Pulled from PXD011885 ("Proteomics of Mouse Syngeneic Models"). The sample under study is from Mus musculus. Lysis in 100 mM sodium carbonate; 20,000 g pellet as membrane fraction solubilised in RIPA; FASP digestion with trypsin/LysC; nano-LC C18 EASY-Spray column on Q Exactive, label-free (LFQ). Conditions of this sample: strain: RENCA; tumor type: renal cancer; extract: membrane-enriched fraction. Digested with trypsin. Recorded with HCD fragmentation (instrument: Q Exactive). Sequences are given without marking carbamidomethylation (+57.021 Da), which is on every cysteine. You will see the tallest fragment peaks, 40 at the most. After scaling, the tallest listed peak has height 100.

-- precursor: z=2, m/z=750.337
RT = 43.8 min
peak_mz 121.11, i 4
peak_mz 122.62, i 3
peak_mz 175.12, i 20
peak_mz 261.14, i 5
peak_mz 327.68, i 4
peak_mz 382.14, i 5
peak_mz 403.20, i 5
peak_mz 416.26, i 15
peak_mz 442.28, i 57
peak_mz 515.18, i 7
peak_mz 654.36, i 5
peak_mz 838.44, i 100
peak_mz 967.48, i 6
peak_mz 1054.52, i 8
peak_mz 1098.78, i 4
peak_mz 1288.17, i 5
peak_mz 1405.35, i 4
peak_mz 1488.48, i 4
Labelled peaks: 175.12 y1, 442.28 y4, 654.36 y6, 838.44 y8, 967.48 y9, 1054.52 y10, 515.18 b5-H2O
Top hit: EDSNSEPSPDPAVR, probability 0.90
Modified residues: none
Share of listed intensity explained: 78%
Species: Mus musculus
Measured neutral mass: 1498.659 Da